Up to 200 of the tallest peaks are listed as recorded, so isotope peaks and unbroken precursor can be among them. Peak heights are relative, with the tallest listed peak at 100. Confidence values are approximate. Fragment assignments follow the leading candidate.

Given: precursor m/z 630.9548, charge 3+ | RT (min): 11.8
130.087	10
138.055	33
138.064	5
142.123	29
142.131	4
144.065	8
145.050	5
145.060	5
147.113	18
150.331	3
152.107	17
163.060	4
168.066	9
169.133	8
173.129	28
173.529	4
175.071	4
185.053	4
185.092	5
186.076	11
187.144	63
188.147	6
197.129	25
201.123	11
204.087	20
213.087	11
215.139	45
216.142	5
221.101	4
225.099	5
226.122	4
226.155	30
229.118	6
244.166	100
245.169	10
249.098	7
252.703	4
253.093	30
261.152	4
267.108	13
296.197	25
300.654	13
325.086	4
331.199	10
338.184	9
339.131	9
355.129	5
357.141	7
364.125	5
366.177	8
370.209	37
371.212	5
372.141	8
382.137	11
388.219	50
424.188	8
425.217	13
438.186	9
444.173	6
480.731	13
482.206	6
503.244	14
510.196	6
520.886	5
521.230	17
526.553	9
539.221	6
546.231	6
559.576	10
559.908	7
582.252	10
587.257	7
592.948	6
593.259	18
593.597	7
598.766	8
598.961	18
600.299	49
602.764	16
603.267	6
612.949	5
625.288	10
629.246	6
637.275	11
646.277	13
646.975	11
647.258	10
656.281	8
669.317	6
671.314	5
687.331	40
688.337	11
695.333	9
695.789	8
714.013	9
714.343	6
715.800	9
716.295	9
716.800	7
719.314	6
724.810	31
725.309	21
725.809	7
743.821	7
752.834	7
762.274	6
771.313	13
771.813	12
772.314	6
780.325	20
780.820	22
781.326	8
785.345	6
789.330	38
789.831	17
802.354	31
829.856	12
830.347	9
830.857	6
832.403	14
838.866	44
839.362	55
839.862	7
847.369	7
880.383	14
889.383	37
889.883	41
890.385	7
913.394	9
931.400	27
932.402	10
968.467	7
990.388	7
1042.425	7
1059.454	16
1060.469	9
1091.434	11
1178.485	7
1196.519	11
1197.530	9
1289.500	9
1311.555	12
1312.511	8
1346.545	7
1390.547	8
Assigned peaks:
147.113: y(1)
244.166: y(2)
331.199: y(3)
388.219: y(4)
503.244: y(5)
600.299: y(6)
300.654: y(6) 2+
687.331: y(7)
802.354: y(8)
931.400: y(9)
1059.454: y(10)
1196.519: y(11)
598.766: y(11) 2+
1311.555: y(12)
656.281: y(12) 2+
724.810: y(13) 2+
789.330: y(14) 2+
526.553: y(14) 3+
838.866: y(15) 2+
559.576: y(15) 3+
889.383: y(16) 2+
593.259: y(16) 3+
215.139: b(2)
695.333: b(6)
832.403: b(7)
480.731: b(8) 2+
602.764: b(10) 2+
646.277: b(11) 2+
780.820: b(14) 2+
130.087: y(1)-NH3
226.155: y(2)-H2O
370.209: y(4)-H2O
669.317: y(7)-H2O
785.345: y(8)-NH3
913.394: y(9)-H2O
1042.425: y(10)-NH3
521.230: y(10)-H2O 2+
1178.485: y(11)-H2O
647.258: y(12)-H2O 2+
715.800: y(13)-H2O 2+
780.325: y(14)-H2O 2+
829.856: y(15)-H2O 2+
830.347: y(15)-NH3 2+
880.383: y(16)-H2O 2+
197.129: b(2)-H2O
296.197: b(3)-H2O
637.275: b(11)-H2O 2+
743.821: b(13)-NH3 2+
187.144: a(2)
625.288: p-NH3 3+
145.060: int(GS)
173.129: int(TV-CO)
185.092: int(SP)
201.123: int(TV)
213.087: int(PD)
225.099: int(HD-CO)
229.118: int(VE)
249.098: int(EH-H2O)
253.093: int(HD)
267.108: int(EH)
357.141: int(SPDG)
364.125: int(EHD-H2O)
366.177: int(VEH)
382.137: int(EHD)
510.196: int(DHQE)
188.147: a(2) isotope
216.142: b(2) isotope
245.169: y(2) isotope
371.212: y(4)-H2O isotope
559.908: y(15) 3+ isotope
593.597: y(16) 3+ isotope
603.267: b(10) 2+ isotope
688.337: y(7) isotope
716.295: y(13)-H2O 2+ isotope
716.800: y(13)-H2O 2+ 2nd isotope
725.309: y(13) 2+ isotope
725.809: y(13) 2+ 2nd isotope
781.326: b(14) 2+ isotope
789.831: y(14) 2+ isotope
839.362: y(15) 2+ isotope
839.862: y(15) 2+ 2nd isotope
889.883: y(16) 2+ isotope
890.385: y(16) 2+ 2nd isotope
932.402: y(9) isotope
1197.530: y(11) isotope
Proposed peptide: LTVEHDHQEDSPDGSPK
Est. probability: 99%
Modified residues: none
Molecular formula: C78H119N23O32
Calculated mass: 1889.8391 Da
Precursor error: +1.8 ppm
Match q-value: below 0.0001
Protein: LOW QUALITY PROTEIN: obscurin-like (LOC103507575, A0A3Q0IPJ2)
Residues: 937-953
Taxon: Diaphorina citri
Observed mass: 1889.843 Da

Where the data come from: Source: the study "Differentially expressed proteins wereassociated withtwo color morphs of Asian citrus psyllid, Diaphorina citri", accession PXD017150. Sample organism: Diaphorina citri. The enzyme used for digestion was trypsin. Source instrument: Q Exactive.